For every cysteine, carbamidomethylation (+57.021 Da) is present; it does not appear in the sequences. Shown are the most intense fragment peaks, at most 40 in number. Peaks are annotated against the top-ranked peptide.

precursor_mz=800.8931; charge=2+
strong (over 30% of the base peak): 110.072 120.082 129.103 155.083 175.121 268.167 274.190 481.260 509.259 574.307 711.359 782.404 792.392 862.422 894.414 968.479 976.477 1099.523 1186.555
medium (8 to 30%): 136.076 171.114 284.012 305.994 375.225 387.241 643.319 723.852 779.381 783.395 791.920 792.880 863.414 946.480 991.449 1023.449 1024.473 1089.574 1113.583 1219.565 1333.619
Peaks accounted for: b2 (155.083) | b3 (268.167) | y7 (782.404) | y1 (175.121) | y6 (711.359) | y8 (968.479) | y10 (1186.555) | immonium H (110.072) | immonium F (120.082) | y9 (1099.523) | y2 (274.190) | y5 (574.307) | y12^2 (723.852) | y11 (1333.619) | int. GL (171.114)
Interpretation: PGLFSMWAHNGEVR
Confidence in the match: 0.99
Also possible: none found
Precursor error: +6.3 ppm; Intensity explained: 53%; Protein's organism: Homo sapiens

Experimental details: Sampled organism(s): Homo sapiens. Peptide fragmentation: HCD.